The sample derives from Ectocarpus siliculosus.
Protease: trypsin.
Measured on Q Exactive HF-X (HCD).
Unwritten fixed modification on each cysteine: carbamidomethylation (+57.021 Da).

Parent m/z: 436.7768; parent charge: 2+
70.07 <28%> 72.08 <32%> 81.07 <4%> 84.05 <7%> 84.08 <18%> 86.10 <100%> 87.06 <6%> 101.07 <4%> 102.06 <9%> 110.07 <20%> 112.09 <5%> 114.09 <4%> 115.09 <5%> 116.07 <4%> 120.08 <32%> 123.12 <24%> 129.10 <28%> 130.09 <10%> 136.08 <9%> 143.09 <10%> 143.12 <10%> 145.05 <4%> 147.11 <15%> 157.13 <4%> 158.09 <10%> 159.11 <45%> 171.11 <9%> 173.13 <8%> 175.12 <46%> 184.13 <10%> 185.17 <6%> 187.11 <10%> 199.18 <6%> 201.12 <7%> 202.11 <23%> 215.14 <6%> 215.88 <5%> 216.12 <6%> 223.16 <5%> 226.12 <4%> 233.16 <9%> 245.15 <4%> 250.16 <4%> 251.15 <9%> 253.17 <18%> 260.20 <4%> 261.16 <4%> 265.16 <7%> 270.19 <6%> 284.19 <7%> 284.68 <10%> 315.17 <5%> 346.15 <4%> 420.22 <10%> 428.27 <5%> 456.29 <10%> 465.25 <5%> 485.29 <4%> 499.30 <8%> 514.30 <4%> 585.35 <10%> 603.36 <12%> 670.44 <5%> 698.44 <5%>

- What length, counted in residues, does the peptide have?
  Peptide length = 7 residues.

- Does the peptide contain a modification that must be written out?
  No modification to report.

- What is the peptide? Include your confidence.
  - LRFPALR (prob. 98%)

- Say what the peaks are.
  {"70.07": "imm(P)", "86.10": "imm(L/I)", "112.09": "imm(R-NH3)", "120.08": "imm(F)", "158.09": "y1-NH3", "175.12": "y1", "253.17": "b2-NH3", "270.19": "b2", "456.29": "y4", "585.35": "b5", "603.36": "y5", "670.44": "a6", "698.44": "b6"}

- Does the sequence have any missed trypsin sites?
  1, after R2.

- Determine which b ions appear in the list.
  b2, b5 and b6.